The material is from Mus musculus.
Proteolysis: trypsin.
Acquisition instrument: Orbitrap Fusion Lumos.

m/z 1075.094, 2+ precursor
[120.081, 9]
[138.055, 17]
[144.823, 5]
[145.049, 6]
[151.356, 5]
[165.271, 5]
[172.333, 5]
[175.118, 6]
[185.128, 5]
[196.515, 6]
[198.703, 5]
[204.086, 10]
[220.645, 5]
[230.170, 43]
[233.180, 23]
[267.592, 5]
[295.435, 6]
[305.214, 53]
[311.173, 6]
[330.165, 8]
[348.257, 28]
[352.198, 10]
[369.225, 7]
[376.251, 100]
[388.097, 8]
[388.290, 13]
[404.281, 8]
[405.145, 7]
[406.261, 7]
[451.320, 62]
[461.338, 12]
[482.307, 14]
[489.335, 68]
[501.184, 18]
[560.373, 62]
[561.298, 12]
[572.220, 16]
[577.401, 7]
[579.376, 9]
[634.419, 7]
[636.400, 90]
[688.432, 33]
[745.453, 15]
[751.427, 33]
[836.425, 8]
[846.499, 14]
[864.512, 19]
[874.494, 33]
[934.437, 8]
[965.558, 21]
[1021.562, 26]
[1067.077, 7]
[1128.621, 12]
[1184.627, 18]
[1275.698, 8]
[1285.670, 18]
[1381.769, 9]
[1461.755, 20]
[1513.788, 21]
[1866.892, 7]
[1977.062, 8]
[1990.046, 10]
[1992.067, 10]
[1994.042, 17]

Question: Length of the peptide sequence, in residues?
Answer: Residues: 14.

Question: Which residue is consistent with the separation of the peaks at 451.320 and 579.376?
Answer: A gap of 128.056 fits glutamine (Q), residue mass 128.059.

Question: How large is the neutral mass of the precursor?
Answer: 2148.173 Da, calculated as (m/z − 1.00728) × 2.

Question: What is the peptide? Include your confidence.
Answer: [TMTpro]-ALAQGEFYTLDGQK[TMTpro]
Reliability: 0.99

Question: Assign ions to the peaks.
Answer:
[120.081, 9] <imm. F>
[138.055, 17] <?>
[144.823, 5] <?>
[145.049, 6] <?>
[151.356, 5] <?>
[165.271, 5] <?>
[172.333, 5] <?>
[175.118, 6] <?>
[185.128, 5] <LA internal>
[196.515, 6] <?>
[198.703, 5] <?>
[204.086, 10] <?>
[220.645, 5] <?>
[230.170, 43] <?>
[233.180, 23] <?>
[267.592, 5] <?>
[295.435, 6] <?>
[305.214, 53] <intact tag>
[311.173, 6] <?>
[330.165, 8] <TLD internal>
[348.257, 28] <a1+>
[352.198, 10] <?>
[369.225, 7] <?>
[376.251, 100] <b1+>
[388.097, 8] <?>
[388.290, 13] <?>
[404.281, 8] <?>
[405.145, 7] <?>
[406.261, 7] <?>
[451.320, 62] <y1+>
[461.338, 12] <a2+>
[482.307, 14] <?>
[489.335, 68] <b2+>
[501.184, 18] <?>
[560.373, 62] <b3+>
[561.298, 12] <?>
[572.220, 16] <?>
[577.401, 7] <?>
[579.376, 9] <y2+>
[634.419, 7] <?>
[636.400, 90] <y3+>
[688.432, 33] <b4+>
[745.453, 15] <b5+>
[751.427, 33] <y4+>
[836.425, 8] <?>
[846.499, 14] <y5-H2O+>
[864.512, 19] <y5+>
[874.494, 33] <b6+>
[934.437, 8] <?>
[965.558, 21] <y6+>
[1021.562, 26] <b7+>
[1067.077, 7] <?>
[1128.621, 12] <y7+>
[1184.627, 18] <b8+>
[1275.698, 8] <y8+>
[1285.670, 18] <b9+>
[1381.769, 9] <?>
[1461.755, 20] <y10+>
[1513.788, 21] <b11+>
[1866.892, 7] <?>
[1977.062, 8] <?>
[1990.046, 10] <?>
[1992.067, 10] <?>
[1994.042, 17] <?>

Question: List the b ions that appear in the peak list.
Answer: b1, b2, b3, b4, b5, b6, b7, b8, b9 and b11.

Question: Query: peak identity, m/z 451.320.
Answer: The ion at m/z 451.320 is y1+, corresponding to the last residue (K), charge 1+.